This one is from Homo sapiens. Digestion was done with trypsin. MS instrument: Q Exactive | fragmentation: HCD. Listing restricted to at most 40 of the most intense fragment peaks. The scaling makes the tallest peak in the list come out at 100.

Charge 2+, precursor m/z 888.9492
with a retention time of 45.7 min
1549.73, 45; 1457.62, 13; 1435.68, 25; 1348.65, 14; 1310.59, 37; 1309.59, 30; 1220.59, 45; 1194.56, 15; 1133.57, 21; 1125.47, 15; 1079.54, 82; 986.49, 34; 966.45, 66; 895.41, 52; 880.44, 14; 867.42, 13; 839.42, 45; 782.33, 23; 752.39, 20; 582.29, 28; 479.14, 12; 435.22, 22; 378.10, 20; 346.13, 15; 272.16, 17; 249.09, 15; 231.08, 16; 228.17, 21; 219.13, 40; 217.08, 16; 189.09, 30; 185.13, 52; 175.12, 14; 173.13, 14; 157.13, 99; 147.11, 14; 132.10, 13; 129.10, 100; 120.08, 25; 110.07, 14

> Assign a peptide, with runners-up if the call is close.
VKNSQSFFSGLFGGSSK
ID confidence: almost certain

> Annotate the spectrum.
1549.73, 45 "y15"; 1457.62, 13 "?"; 1435.68, 25 "y14"; 1348.65, 14 "y13"; 1310.59, 37 "?"; 1309.59, 30 "?"; 1220.59, 45 "y12"; 1194.56, 15 "?"; 1133.57, 21 "y11"; 1125.47, 15 "?"; 1079.54, 82 "?"; 986.49, 34 "y10"; 966.45, 66 "?"; 895.41, 52 "?"; 880.44, 14 "parent-NH3 2+"; 867.42, 13 "?"; 839.42, 45 "y9"; 782.33, 23 "?"; 752.39, 20 "y8"; 582.29, 28 "y6"; 479.14, 12 "?"; 435.22, 22 "y5"; 378.10, 20 "?"; 346.13, 15 "?"; 272.16, 17 "?"; 249.09, 15 "?"; 231.08, 16 "?"; 228.17, 21 "b2"; 219.13, 40 "?"; 217.08, 16 "?"; 189.09, 30 "?"; 185.13, 52 "?"; 175.12, 14 "?"; 173.13, 14 "?"; 157.13, 99 "?"; 147.11, 14 "y1"; 132.10, 13 "?"; 129.10, 100 "y1-H2O"; 120.08, 25 "F immonium"; 110.07, 14 "?"

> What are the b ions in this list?
b2.

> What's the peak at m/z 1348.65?
The ion y13 accounts for m/z 1348.65: the last 13 residues (QSFFSGLFGGSSK), charge 1+.